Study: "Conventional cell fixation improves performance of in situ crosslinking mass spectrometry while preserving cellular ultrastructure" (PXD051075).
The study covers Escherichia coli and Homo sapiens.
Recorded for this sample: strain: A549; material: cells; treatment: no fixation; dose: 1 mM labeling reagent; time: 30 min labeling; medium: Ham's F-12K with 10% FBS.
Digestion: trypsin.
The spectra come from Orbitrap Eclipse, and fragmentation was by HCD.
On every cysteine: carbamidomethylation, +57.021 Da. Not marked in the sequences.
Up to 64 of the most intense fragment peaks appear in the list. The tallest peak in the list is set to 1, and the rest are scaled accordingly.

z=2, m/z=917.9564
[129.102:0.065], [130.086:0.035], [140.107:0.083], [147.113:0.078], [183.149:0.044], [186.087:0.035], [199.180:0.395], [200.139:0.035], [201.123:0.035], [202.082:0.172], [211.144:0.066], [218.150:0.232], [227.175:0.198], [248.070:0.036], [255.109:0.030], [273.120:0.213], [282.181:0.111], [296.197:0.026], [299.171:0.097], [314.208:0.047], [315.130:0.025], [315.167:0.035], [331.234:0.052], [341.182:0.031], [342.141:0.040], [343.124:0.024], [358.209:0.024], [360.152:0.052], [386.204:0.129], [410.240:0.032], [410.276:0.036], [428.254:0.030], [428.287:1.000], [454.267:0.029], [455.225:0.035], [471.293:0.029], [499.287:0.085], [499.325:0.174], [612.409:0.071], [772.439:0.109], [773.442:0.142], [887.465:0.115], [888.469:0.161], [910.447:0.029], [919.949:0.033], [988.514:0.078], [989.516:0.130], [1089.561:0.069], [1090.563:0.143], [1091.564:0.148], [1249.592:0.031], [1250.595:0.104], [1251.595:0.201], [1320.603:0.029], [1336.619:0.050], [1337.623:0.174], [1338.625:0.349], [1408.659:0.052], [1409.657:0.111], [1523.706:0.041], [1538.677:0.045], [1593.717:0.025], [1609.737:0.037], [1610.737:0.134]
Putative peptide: IISNASCTTN[+0.9840]CLAPLAK
Confidence in the match: 0.99
Not ruled out: n/a
Formula: C76H131N21O27S2; Monoisotopic mass: 1833.8965 Da; Precursor error: +1.0 ppm; Backbone bonds with an ion: 15 of 16; Organism: Homo sapiens; Observed mass: 1833.898 Da; Residues the ladder does not order: none
Labelled peaks:
147.11 → y1
218.15 → y2
331.23 → y3
428.29 → y4
499.33 → y5
612.41 → y6
772.44 → y7
887.47 → y8
988.51 → y9
1089.56 → y10
1249.59 → y11
1336.62 → y12
227.18 → b2
314.21 → b3
428.25 → b4
499.29 → b5
129.10 → y1-H2O
130.09 → y1-NH3
200.14 → y2-H2O
201.12 → y2-NH3
410.28 → y4-H2O
296.20 → b3-H2O
410.24 → b4-H2O
199.18 → a2
471.29 → a5
183.15 → internal PL-CO
186.09 → internal NA
202.08 → internal SN
211.14 → internal PL
248.07 → internal SC
255.11 → internal SNA-H2O
273.12 → internal SNA
282.18 → internal LAP
315.17 → internal ISN
360.15 → internal SNAS
386.20 → internal ISNA